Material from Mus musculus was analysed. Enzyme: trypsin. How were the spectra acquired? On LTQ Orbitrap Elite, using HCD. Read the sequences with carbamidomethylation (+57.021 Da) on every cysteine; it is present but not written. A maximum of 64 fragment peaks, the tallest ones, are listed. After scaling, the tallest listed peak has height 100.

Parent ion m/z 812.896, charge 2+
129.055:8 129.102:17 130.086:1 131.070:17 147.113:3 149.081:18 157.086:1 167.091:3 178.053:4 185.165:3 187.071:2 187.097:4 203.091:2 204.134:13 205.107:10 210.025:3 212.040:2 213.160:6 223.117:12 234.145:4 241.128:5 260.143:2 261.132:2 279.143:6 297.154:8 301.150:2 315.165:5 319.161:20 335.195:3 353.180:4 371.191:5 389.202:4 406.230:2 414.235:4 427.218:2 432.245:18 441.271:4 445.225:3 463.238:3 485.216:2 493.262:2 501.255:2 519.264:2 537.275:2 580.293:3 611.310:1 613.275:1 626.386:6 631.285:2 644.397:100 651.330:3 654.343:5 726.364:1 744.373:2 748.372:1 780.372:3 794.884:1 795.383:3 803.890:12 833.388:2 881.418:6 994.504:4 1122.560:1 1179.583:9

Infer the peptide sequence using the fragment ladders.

Precursor (2+) at m/z 812.896: neutral mass 1623.777 Da.

Start at 19.018 (water plus a proton) and follow the y series from the C-terminus:
y1 147.113: +128.095 = K
y2 234.145: +87.032 = S
y3 335.195: +101.050 = T
y4 406.230: +71.035 = A
y5 493.262: +87.032 = S
y6 580.293: +87.031 = S
y7 651.330: +71.037 = A
y8 780.372: +129.042 = E
y9 881.418: +101.046 = T
y10 994.504: +113.086 = L/I
y11 1122.560: +128.056 = Q
y12 1179.583: +57.023 = G
Step from the final y ion to the whole peptide (MH+): 445.20 = an unread stretch

Start at 1.007 (a proton) and follow the b series from the N-terminus:
b(n) 187.071: +186.064 = a gap that fits W, or A + D, or E + G (order open)
b(n) 631.285: +444.214 = an unread stretch
b(n) 744.373: +113.088 = L/I

b 187.071 plus y 1179.583 differs from the neutral mass plus two protons by 259.14 = a gap that fits K + M (order open)

Reading, N- to C-terminus: [gap 186.064][gap 259.14]GQLTEASSATSK (unresolved stretches are given as masses). I and L are not distinguished.

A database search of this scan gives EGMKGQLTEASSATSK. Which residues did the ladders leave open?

- EG: calculated 186.064, observed 186.064
- MK: calculated 259.135, observed 259.14
Total: 1623.777 Da calculated, 1623.777 Da from the precursor.

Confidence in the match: 99%
What each peak is:
* 129.102 = y1-18
* 803.890 = precursor-18^2
* 1179.583 = y12
* 881.418 = y9
* 654.343 = y13^2
* 234.145 = y2
* 994.504 = y10
* 389.202 = y4-17
* 335.195 = y3
* 147.113 = y1
* 651.330 = y7
* 580.293 = y6
* 780.372 = y8
* 493.262 = y5
* 187.071 = b2
* 744.373 = b7
* 406.230 = y4
* 485.216 = b5-18
* 631.285 = b6
* 1122.560 = y11
* 748.372 = y15^2
* 130.086 = y1-17
* 613.275 = b6-18
* 726.364 = b7-18